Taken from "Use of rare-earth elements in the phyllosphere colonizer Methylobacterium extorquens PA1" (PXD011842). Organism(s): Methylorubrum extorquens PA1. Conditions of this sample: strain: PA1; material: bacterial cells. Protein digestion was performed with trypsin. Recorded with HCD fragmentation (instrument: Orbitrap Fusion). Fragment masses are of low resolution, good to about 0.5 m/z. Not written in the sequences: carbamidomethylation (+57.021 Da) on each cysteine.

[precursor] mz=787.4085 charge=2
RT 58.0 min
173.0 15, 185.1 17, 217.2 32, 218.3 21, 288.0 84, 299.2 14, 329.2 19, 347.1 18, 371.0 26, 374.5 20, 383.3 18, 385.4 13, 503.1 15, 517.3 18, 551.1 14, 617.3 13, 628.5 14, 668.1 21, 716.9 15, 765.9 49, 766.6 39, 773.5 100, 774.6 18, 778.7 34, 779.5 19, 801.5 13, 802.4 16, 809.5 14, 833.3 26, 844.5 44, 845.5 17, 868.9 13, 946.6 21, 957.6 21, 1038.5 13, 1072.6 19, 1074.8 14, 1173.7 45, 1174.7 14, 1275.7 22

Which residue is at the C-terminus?
K = lysine.

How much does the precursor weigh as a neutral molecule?
That works out to 1572.802 Da: (m/z − 1.00728) × 2.

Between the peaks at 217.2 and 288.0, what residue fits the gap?
That is a gap of 70.8, so it matches alanine (A) (residue mass 71.0).

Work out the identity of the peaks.
347.1 is y3 +EAK, 517.3 is y5 +GI, 773.5 is y8 +GAQ, 844.5 is y9 +A, 957.6 is y10 +L, 1072.6 is y11 +D, 1173.7 is y12 +T, 217.2 is b2 +SE, 288.0 is b3 +A, 617.3 is b6 +LTD, 801.5 is b8 +LA, 329.2 is y3-H2O, 383.3 is b4-H2O, 778.7 is prec-H2O²⁺, 774.6 is y8 13C, 845.5 is y9 13C, 1174.7 is y12 13C

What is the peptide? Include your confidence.
SEALTDLAGAQGIEAK (0.99)

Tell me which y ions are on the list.
y3, y5, y8, y9, y10, y11 and y12.

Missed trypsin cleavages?
No.

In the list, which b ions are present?
b2, b3, b6 and b8.